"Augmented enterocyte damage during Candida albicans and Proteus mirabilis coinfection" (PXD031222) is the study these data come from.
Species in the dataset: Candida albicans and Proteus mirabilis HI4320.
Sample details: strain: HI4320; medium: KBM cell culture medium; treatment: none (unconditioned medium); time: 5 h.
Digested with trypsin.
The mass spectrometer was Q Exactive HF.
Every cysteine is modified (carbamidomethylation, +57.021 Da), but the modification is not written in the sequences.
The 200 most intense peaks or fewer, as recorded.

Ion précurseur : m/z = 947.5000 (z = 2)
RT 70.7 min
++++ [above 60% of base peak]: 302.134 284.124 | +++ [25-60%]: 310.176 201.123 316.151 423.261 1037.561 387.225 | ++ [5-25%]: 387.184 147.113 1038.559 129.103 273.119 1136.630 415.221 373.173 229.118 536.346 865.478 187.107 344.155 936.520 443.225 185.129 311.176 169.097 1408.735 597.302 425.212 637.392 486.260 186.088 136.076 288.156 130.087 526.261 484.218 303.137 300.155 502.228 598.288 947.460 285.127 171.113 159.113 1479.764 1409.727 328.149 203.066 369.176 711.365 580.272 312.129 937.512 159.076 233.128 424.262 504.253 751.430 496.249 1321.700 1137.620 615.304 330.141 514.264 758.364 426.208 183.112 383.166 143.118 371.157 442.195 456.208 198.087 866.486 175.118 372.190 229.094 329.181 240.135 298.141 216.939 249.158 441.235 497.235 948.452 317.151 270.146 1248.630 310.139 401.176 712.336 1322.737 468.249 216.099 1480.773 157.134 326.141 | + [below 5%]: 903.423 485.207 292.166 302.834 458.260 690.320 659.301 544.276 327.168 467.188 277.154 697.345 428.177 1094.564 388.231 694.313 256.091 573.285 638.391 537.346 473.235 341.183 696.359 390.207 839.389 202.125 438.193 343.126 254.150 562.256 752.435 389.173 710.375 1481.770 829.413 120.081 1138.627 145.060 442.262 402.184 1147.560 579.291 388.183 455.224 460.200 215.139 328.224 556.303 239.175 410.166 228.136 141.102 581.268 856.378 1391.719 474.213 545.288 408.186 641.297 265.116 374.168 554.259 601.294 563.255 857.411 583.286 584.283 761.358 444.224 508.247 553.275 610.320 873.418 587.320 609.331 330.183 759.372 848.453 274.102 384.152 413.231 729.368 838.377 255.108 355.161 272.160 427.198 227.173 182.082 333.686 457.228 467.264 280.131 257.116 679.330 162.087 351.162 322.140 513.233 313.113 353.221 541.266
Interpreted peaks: 147.11 y1 +K | 310.18 y2 +Y | 423.26 y3 +I | 536.35 y4 +I | 637.39 y5 +T | 751.43 y6 +N | 865.48 y7 +N | 936.52 y8 +A | 1037.56 y9 +T | 1136.63 y10 +V | 1321.70 y12 +GQ | 1408.74 y13 +S | 1479.76 y14 +A | 187.11 b2 +VS | 302.13 b3 +D | 415.22 b4 +I | 486.26 b5 +A | 573.29 b6 +S | 758.36 b8 +GQ | 129.10 y1-18 | 130.09 y1-17 | 292.17 y2-18 | 848.45 y7-17 | 1391.72 y13-17 | 696.36 y13-17^2 | 169.10 b2-18 | 284.12 b3-18 | 468.25 b5-18 | 159.11 a2 | 387.23 a4 | 458.26 a5 | 145.06 SG internal | 157.13 IA-28 internal | 159.08 AS internal | 183.11 VT-18 internal | 185.13 IA internal | 186.09 GQ internal | 198.09 NT-18 internal | 201.12 VT internal | 203.07 SD internal | 215.14 TI internal | 216.10 NT internal | 227.17 II internal | 228.14 QV internal | 229.09 NN internal | 229.12 DI internal | 249.16 IY-28 internal | 254.15 IAS-18 internal | 255.11 SGQ-18 internal | 272.16 IAS internal | 273.12 SGQ internal | 277.15 IY internal | 298.14 SDI-18 internal | 300.16 DIA internal | 312.13 NNT-18 internal | 316.15 SDI internal | 328.22 TII internal | 329.18 QVT internal | 330.14 NNT internal | 344.16 ASGQ internal | 372.19 SGQV internal | 387.18 SDIA internal | 401.18 TANN internal | 442.26 NTII internal | 443.23 NNTI internal | 136.08 immonium Y | 202.13 VT internal M+1 | 285.13 b3-18 M+1 | 303.14 b3 M+1 | 311.18 y2 M+1 | 317.15 SDI internal M+1 | 330.18 QVT internal M+1 | 388.23 a4 M+1 | 424.26 y3 M+1 | 444.22 NNTI internal M+1 | 537.35 y4 M+1 | 638.39 y5 M+1 | 752.44 y6 M+1 | 759.37 b8 M+1 | 866.49 y7 M+1 | 1038.56 y9 M+1 | 1409.73 y13 M+1 | 1480.77 y14 M+1 | 1481.77 y14 M+2
First choice: VSDIASGQVTANNTIIYK
Posterior probability: 99%
Close rivals: nothing close
Modifications: none
Elemental formula: C82H136N22O29
Intensity explained: 64%
Bonds covered: 15 of 17
Observed mass: 1892.985 Da
Order not fixed by the main ion series: V1-S2, G7-Q8